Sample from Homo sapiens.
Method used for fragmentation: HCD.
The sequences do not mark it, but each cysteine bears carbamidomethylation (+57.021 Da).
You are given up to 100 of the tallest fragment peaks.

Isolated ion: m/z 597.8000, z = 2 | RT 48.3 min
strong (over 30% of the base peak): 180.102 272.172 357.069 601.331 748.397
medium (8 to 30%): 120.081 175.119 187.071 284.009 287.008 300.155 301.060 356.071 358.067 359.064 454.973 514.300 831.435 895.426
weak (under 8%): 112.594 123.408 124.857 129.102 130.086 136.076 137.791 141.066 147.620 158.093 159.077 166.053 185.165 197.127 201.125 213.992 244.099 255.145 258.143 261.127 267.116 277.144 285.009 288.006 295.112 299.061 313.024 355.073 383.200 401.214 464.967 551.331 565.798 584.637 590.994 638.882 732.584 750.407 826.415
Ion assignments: y1 +R at 175.12, y2 +P at 272.17, y3 +E at 401.21, y4 +L at 514.30, y5 +S at 601.33, y6 +F at 748.40, y7 +M(ox) at 895.43, b2 +GE at 187.07, b3 +L at 300.16, y1-NH3 at 158.09, y2-NH3 at 255.15, y3-H2O at 383.20, y7-CH4SO at 831.44, a2 at 159.08, precursor-CH4SO(2+) at 565.80, int. SL at 201.13, int. LM(ox) at 261.13, int. M(ox)F-CO at 267.12, int. M(ox)F at 295.11, imm F at 120.08
ID: GELM(ox)FSLEPR
Est. probability: 90%
Error: +8.7 ppm
Intensity explained: 55%
Protein: Dipeptidyl peptidase 3 (DPP3, Q9NY33)
Location: 148-157
Residues whose order the peaks leave open: G1-E2